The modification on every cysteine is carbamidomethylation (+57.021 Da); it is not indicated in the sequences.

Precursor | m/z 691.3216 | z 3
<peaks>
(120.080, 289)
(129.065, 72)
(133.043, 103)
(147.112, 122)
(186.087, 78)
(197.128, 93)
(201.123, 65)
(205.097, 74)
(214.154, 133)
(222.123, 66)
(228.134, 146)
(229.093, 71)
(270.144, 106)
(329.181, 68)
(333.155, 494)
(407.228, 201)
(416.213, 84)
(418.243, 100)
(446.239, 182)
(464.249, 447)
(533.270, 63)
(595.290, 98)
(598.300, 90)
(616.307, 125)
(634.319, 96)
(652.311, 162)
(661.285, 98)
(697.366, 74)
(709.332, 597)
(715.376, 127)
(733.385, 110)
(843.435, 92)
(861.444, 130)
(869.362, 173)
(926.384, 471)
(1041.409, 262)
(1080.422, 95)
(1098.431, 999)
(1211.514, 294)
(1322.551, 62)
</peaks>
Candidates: {"FGQISTVQIGDGCGGMGPYK": 0.99}
Formula: C89H138N24O29S2
Mass error: -3.5 ppm
Explained intensity: 90%
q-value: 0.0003
What each peak is:
120.080 immonium F
133.043 immonium C(cam)
147.112 y(1)
186.087 int. GQ
201.123 int. IS
205.097 b(2)
228.134 int. VQ
329.181 int. QIS
333.155 b(3)
407.228 y(3)
416.213 int. STVQ
418.243 a(4)
446.239 b(4)
464.249 y(4)
533.270 b(5)
595.290 y(5)
616.307 b(6)-H2O
634.319 b(6)
652.311 y(6)
661.285 y(13)-H2O++
709.332 y(7)
715.376 b(7)-H2O
733.385 b(7)
843.435 b(8)-H2O
861.444 b(8)
869.362 y(8)
926.384 y(9)
1041.409 y(10)
1080.422 y(11)-H2O
1098.431 y(11)
1211.514 y(12)
1322.551 y(13)-NH3

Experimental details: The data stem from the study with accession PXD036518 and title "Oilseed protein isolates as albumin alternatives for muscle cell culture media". Recorded for this sample: organism: Brassica napus; material: rapeseed protein isolate; extract: alkaline extraction, acid precipitation, soluble at pH 7.2, ultrafiltration 3 kDa. Digestion enzyme: trypsin. Tandem mass spectra were obtained on Orbitrap Exploris 480 by means of HCD fragmentation.